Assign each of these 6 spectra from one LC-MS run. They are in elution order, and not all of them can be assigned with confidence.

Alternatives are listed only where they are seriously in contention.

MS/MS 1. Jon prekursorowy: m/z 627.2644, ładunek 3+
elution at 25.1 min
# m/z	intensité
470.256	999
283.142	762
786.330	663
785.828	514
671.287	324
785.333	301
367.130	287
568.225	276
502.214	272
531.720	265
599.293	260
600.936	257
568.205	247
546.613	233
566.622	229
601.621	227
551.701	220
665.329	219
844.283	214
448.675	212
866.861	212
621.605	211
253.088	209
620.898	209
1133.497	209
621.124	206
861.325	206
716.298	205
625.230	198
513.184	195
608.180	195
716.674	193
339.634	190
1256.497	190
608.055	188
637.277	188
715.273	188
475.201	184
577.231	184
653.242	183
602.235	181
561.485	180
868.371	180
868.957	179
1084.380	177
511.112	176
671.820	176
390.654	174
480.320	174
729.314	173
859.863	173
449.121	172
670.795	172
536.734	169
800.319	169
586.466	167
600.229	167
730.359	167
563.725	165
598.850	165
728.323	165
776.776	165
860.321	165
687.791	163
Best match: FYNN(+0.98)HAFEEQEPPEK (confidence 20%) / FYNNHAFEEQ(+0.98)EPPEK (confidence 15%) / FYN(+0.98)NHAFEEQEPPEK (confidence 10%) / other (confidence 55%)
Observed mass: 1878.771 Da
Peak identities, assuming the first: 470.256 is y4; 599.293 is y5 +E; 670.795 is y11++; 728.323 is y12++ +N(+0.98); 785.333 is y13++ +N; 866.861 is y14++ +Y; 577.231 is b9++; 568.225 is b9-H2O++; 283.142 is a2; 621.605 is precursor-NH3+++; 367.130 is int(NN(+0.98)H); 785.828 is y13++ isotope; 786.330 is y13++ 2nd isotope

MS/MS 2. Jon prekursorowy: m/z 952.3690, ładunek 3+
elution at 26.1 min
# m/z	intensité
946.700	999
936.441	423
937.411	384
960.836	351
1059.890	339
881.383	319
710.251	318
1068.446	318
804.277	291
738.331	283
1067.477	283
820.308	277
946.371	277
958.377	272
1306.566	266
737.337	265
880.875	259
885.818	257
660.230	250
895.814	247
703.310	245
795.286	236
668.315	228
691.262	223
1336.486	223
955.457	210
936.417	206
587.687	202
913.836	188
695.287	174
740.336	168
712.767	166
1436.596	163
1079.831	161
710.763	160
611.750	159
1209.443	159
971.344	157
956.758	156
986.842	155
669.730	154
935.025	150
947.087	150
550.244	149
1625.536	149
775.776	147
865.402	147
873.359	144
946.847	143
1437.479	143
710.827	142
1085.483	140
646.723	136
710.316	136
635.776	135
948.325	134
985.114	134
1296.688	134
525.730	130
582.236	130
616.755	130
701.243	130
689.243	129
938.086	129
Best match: GKDTC(+57.02)EEDC(+57.02)PGST(-18.01)MGYMAQSTQYEK (confidence 15%) / GKDTC(+57.02)EEDC(+57.02)PGSTMGYMAQS(-18.01)TQYEK (confidence 15%) / GKDTC(+57.02)EEDC(+57.02)PGS(-18.01)TMGYMAQSTQYEK (confidence 5%) / other (confidence 65%)
Observed mass: 2854.085 Da
Peak identities, assuming the first: 668.315 is y5; 1085.483 is y9; 1436.596 is y12 +MGY; 880.875 is y16++; 691.262 is b6; 820.308 is b7 +E; 1336.486 is b12; 710.251 is b13++ +T(-18.01); 775.776 is b14++ +M; 804.277 is b15++ +G; 885.818 is b16++ +Y; 986.842 is b18++ +MA; 550.244 is y4-NH3; 737.337 is y6-H2O; 738.331 is y6-NH3; 865.402 is y7-H2O; 936.441 is y8-H2O; 937.411 is y8-NH3; 1067.477 is y9-H2O; 1068.446 is y9-NH3; 660.230 is b12-NH3++; 701.243 is b13-H2O++; 795.286 is b15-H2O++; 946.371 is precursor-H2O+++; 946.700 is precursor-NH3+++; 881.383 is y16++ isotope

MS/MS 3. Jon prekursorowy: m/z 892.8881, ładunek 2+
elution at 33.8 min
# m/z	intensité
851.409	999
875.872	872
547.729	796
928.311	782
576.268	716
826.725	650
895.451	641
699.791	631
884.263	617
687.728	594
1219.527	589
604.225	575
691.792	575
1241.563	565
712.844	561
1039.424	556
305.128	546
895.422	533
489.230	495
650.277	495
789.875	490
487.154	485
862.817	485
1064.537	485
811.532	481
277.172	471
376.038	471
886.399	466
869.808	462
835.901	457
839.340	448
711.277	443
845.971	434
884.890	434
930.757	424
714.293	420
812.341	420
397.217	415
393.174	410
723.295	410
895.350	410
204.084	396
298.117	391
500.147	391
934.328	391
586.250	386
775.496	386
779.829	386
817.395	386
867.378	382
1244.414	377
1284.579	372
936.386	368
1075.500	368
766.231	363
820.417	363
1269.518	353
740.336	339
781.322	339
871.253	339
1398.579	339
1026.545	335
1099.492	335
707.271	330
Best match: APFAC(+57.02)YEEIQSQADR (confidence 40%) / other (confidence 60%)
Observed mass: 1783.762 Da
Peak identities: 489.230 is y4; 576.268 is y5 +S; 817.395 is y7 +IQ; 1075.500 is y9 +EE; 1398.579 is y11 +C(+57.02)Y; 699.791 is y11++; 839.340 is b7

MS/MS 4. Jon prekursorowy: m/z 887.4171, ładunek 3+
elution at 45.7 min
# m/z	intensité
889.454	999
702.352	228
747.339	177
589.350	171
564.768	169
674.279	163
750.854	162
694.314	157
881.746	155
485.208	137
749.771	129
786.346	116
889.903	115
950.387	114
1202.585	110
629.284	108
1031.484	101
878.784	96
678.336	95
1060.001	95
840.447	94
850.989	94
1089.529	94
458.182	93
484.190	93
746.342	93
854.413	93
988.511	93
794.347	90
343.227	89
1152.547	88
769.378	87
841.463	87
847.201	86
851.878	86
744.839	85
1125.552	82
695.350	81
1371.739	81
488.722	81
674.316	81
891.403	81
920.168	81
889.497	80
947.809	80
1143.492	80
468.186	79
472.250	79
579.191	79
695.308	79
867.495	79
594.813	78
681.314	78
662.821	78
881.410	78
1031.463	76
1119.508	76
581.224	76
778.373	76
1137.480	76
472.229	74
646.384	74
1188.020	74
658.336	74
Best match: PC(+57.02)VGAGGYADNDIGAISTTGHGESILK (confidence 60%) / other (confidence 40%)
Observed mass: 2659.229 Da
Peak identities: 589.350 is y5; 840.447 is y8 +GHG; 1031.484 is y20++; 1060.001 is y21++ +G; 1152.547 is y24++ +GAG; 485.208 is b5; 881.410 is precursor-H2O+++; 881.746 is precursor-NH3+++

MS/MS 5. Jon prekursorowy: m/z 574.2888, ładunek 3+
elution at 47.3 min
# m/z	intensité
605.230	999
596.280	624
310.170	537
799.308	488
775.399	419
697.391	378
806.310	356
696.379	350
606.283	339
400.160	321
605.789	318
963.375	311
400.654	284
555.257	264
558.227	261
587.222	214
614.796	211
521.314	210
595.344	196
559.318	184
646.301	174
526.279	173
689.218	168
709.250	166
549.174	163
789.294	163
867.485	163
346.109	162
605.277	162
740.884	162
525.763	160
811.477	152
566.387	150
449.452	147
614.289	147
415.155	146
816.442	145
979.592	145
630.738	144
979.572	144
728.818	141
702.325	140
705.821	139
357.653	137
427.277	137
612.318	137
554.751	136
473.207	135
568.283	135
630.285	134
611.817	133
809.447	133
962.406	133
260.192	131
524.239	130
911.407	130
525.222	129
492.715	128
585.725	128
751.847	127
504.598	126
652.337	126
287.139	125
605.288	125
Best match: C(+57.02)VFS(-18.01)EHGLLTTIAYK (confidence 50%) / C(+57.02)VFSE(-18.01)HGLLTTIAYK (confidence 40%) / other (confidence 10%)
Observed mass: 1719.845 Da
Peak identities, assuming the first: 310.170 is y2 +YK; 595.344 is y5 +TIA; 696.379 is y6 +T; 979.572 is y9 +GLL; 605.230 is b5; 799.308 is b7 +HG; 400.160 is b7++; 614.289 is b11++; 587.222 is b5-H2O; 554.751 is b10-H2O++; 605.288 is b11-H2O++; 568.283 is precursor-H2O+++; 614.796 is b11++ isotope

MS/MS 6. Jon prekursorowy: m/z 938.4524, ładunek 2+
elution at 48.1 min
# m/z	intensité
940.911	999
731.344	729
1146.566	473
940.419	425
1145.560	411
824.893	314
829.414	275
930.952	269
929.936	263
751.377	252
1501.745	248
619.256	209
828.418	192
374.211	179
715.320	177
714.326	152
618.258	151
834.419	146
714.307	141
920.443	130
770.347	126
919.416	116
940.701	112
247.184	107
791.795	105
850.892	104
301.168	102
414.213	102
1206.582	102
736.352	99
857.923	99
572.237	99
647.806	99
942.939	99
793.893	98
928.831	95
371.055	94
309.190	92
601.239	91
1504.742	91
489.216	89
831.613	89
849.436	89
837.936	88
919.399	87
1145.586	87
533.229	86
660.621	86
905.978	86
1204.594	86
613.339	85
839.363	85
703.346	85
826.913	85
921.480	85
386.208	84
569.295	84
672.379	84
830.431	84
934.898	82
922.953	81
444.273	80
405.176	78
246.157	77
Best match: YGPWNLPQSGYSHLTR (confidence 80%) / other (confidence 20%)
Observed mass: 1874.890 Da
Peak identities: 613.339 is y5; 920.443 is y8 +SGY; 1145.560 is y10 +PQ; 618.258 is b5; 731.344 is b6 +L; 828.418 is b7 +P; 601.239 is b5-NH3; 714.326 is b6-NH3; 703.346 is a6; 929.936 is precursor-NH3++; 414.213 is int(WNL); 533.229 is int(PQSGY); 1146.566 is y10 isotope

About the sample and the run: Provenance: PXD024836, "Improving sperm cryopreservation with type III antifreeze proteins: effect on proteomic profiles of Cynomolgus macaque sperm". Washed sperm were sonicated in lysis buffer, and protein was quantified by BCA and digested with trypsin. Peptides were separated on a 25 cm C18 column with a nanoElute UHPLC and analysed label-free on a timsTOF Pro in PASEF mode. Sample conditions: organism: Macaca fascicularis; material: sperm. Peptides were generated by digestion with trypsin. Acquired on timsTOF Pro.